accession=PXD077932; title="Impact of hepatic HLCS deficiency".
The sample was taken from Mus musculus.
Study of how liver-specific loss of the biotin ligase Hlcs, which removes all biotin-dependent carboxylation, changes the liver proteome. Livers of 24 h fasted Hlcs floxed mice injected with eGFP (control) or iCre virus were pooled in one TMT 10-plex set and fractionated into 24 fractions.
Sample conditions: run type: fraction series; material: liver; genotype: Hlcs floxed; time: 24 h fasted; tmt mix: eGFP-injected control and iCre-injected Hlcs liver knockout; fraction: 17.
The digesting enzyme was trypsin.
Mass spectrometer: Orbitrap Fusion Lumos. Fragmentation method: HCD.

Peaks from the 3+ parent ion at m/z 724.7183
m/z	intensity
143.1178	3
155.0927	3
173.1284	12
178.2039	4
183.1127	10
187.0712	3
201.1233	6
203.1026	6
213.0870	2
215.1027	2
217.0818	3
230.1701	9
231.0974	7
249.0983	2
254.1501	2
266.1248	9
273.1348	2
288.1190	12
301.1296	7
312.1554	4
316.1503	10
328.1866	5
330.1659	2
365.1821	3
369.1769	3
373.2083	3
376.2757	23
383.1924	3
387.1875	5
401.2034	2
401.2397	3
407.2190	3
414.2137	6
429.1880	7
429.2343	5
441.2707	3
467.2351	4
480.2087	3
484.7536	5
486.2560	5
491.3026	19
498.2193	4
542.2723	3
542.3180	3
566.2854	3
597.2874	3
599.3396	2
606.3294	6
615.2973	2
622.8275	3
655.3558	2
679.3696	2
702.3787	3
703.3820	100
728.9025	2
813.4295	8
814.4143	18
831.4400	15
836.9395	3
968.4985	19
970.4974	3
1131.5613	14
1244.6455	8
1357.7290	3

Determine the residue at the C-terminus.
K = lysine.

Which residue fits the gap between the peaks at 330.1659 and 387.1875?
A gap of 57.0216 fits glycine (G), residue mass 57.0215.

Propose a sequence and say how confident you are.
VTEGLTDVILYHQPDDK(tmt) (prob. 0.98)

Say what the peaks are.
703.3820 (y4+), 376.2757 (y1+), 968.4985 (y6+), 491.3026 (y2+), 814.4143 (y5-NH3+), 831.4400 (y5+), 1131.5613 (y7+), 288.1190 (internal-TEG), 173.1284 (a2+), 183.1127 (b2-H2O+), 316.1503 (internal-TDV), 266.1248 (internal-HQ), 230.1701 (cleaved tag), 813.4295 (y5-H2O+), 1244.6455 (y8+), 429.1880 (internal-YHQ), 231.0974 (internal-TE), 301.1296 (internal-YH), 201.1233 (b2+), 203.1026 (internal-TE-CO), 606.3294 (y3+), 414.2137 (internal-LYH), 387.1875 (b4+), 429.2343 (internal-LTDV), 484.7536 (y6++), 328.1866 (internal-DVI), 312.1554 (b3-H2O+), 407.2190 (y5-H2O++), 369.1769 (b4-H2O+), 542.2723 (internal-LYHQ), 836.9395 (y12++), 217.0818 (internal-TD), 1357.7290 (y9+), 566.2854 (y7++), 187.0712 (internal-EG), 441.2707 (internal-DVIL), 622.8275 (y8++), 679.3696 (y9++), 728.9025 (y10++), 401.2034 (internal-TEGL), 213.0870 (internal-PD), 330.1659 (b3+), 273.1348 (internal-YH-CO), 215.1027 (internal-DV)